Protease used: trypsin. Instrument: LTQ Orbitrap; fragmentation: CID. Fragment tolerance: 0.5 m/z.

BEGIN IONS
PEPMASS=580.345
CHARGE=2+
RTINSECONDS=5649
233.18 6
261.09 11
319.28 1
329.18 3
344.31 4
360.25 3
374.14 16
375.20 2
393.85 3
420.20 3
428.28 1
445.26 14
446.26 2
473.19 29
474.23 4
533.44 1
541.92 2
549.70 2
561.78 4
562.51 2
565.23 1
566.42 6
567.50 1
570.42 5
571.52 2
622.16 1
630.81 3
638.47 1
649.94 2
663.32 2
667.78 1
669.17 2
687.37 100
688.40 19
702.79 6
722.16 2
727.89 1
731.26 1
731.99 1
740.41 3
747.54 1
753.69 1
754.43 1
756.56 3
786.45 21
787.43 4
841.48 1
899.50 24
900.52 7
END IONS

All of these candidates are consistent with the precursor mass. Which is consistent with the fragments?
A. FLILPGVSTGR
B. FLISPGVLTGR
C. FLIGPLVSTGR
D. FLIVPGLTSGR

D fits best.

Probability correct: 99%
Peak annotations: a2 = 233.18, b2 = 261.09, y7^2 = 344.31, b3 = 374.14, b3 isotope = 375.20, y8^2 = 393.85, y4 = 420.20, a4 = 445.26, b4 = 473.19, b4 isotope = 474.23, b5 = 570.42, b5 isotope = 571.52, y7 = 687.37, y7 isotope = 688.40, b7 = 740.41, y8 = 786.45, y8 isotope = 787.43, y9 = 899.50